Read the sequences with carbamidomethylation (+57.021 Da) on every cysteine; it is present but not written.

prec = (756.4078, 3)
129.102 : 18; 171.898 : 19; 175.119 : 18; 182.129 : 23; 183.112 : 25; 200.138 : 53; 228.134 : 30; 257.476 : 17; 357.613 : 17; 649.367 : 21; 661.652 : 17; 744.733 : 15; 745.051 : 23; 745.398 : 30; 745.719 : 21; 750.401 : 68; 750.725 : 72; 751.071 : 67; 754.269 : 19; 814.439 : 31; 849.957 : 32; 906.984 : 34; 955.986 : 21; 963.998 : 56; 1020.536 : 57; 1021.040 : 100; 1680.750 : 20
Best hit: QVLNNASMIHQRPLYDVLR [90%]
Modified residues: none
Calculated monoisotopic mass: 2266.2005 Da
Precursor error: +0.5 ppm
Share of listed intensity explained: 60%
Bonds covered: 6 of 18
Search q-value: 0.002
Precursor neutral mass: 2266.202 Da
Fragment annotation: 1021.040 y17^2+ isotope, 750.725 prec-17^3+, 750.401 prec-18^3+, 1020.536 y17^2+, 963.998 y16^2+, 200.138 a2, 906.984 y15^2+, 849.957 y14^2+, 814.439 y13^2+, 228.134 b2, 175.119 y1

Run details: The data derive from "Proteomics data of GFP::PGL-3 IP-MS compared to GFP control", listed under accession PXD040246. Organism of origin: Caenorhabditis elegans. Sample details: material: embryos; treatment: heat stress (26 °C); extract: GFP-Trap immunoprecipitation. Protease for the digest: trypsin. Precursors were fragmented using HCD; instrument: Orbitrap Exploris 480.